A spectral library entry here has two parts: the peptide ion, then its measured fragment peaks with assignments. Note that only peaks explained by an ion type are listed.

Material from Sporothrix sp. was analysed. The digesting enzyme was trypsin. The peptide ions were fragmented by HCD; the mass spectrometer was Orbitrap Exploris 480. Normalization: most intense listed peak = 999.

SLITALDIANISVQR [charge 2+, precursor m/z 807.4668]
mz 173.092 intens 102 TA internal
mz 173.128 intens 547 a2
mz 175.119 intens 222 y1
mz 197.128 intens 120 IT-18 internal
mz 201.123 intens 624 b2
mz 215.139 intens 189 IT internal
mz 228.134 intens 109 NI internal
mz 303.177 intens 100 y2
mz 314.208 intens 168 b3
mz 397.246 intens 165 b4-18
mz 402.246 intens 85 y3
mz 415.256 intens 133 b4
mz 468.282 intens 322 b5-18
mz 486.293 intens 155 b5
mz 489.278 intens 240 y4
mz 599.380 intens 59 b6
mz 602.363 intens 528 y5
mz 998.530 intens 120 y9-17
mz 1015.553 intens 999 y9
mz 1111.614 intens 57 y10-17
mz 1128.638 intens 706 y10
mz 1199.676 intens 446 y11
mz 1283.704 intens 67 y12-17
mz 1300.723 intens 648 y12
mz 1413.806 intens 98 y13
Match confidence: confident

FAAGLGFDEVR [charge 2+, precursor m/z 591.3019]
mz 120.081 intens 999 F immonium
mz 175.119 intens 319 y1
mz 191.118 intens 336 a2
mz 219.113 intens 310 b2
mz 228.135 intens 107 GLG internal
mz 274.188 intens 101 y2
mz 403.229 intens 88 y3
mz 722.347 intens 446 y6
mz 835.433 intens 102 y7
mz 892.454 intens 267 y8
mz 963.489 intens 364 y9
Match confidence: confident

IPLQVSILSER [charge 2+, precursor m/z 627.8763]
mz 175.119 intens 544 y1
mz 183.149 intens 999 a2
mz 211.144 intens 726 b2
mz 339.204 intens 297 PLQ internal
mz 438.276 intens 121 PLQV internal
mz 571.333 intens 242 y10^2
mz 617.368 intens 128 y5
mz 704.396 intens 515 y6
mz 803.466 intens 476 y7
mz 931.523 intens 454 y8
mz 1044.608 intens 397 y9
Match confidence: confident